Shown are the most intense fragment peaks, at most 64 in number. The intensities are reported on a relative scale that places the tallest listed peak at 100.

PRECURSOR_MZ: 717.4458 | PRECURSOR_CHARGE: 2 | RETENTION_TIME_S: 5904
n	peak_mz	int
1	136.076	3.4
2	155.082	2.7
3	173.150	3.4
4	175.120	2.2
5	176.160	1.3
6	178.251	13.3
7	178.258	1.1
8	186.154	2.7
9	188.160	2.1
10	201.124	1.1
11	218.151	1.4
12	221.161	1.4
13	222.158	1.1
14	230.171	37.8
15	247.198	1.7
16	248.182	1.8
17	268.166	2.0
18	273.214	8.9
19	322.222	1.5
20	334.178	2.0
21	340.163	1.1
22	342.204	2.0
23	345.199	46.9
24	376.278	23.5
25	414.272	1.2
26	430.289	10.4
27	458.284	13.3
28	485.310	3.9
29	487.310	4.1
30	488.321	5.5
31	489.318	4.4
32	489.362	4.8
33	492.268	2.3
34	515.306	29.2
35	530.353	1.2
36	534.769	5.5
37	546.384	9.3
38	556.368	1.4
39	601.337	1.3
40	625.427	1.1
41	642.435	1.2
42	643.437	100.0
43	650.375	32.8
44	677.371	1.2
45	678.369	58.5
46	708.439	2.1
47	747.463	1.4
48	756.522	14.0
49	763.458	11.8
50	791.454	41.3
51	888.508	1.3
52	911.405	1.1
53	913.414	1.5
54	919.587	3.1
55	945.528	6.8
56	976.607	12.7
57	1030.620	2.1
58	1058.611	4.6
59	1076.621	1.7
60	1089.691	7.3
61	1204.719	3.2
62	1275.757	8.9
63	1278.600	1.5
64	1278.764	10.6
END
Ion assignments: 376.278 [y1 +K(+229.16)] | 489.362 [y2 +L] | 546.384 [y3 +G] | 643.437 [y4 +P] | 322.222 [y4(2+)] | 756.522 [y5 +L] | 919.587 [y6 +Y] | 976.607 [y7 +G] | 1089.691 [y8 +I] | 345.199 [b1 +(+229.16)-D] | 458.284 [b2 +I] | 515.306 [b3 +G] | 678.369 [b4 +Y] | 791.454 [b5 +L] | 888.508 [b6 +P] | 945.528 [b7 +G] | 1058.611 [b8 +L] | 625.427 [y4-H2O] | 430.289 [a2] | 487.310 [a3] | 650.375 [a4] | 763.458 [a5] | 1030.620 [a8] | 708.439 [precursor-H2O(2+)] | 155.082 [int PG] | 268.166 [int LPG] | 334.178 [int IGY] | 136.076 [imm(Y)] | 230.171 [tag ion]
Likeliest peptide: (+229.16)-DIGYLPGLK(+229.16) [high]
Mass error: +5.2 ppm
Intensity explained: 82%
Bond coverage: 8 of 8
Protein match: PhoH family protein (Dhaf_3602, B8FQT2)
Residues: 286-294

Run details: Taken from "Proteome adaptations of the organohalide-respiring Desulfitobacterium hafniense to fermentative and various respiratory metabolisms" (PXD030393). The biological material was derived from Desulfitobacterium hafniense DCB-2. The sample: strain: DCB-2; material: cells; extract: OFF-Gel peptide fraction; fraction: 06. Proteins were cut into peptides with trypsin. Run on Orbitrap Fusion Lumos, fragmented with HCD.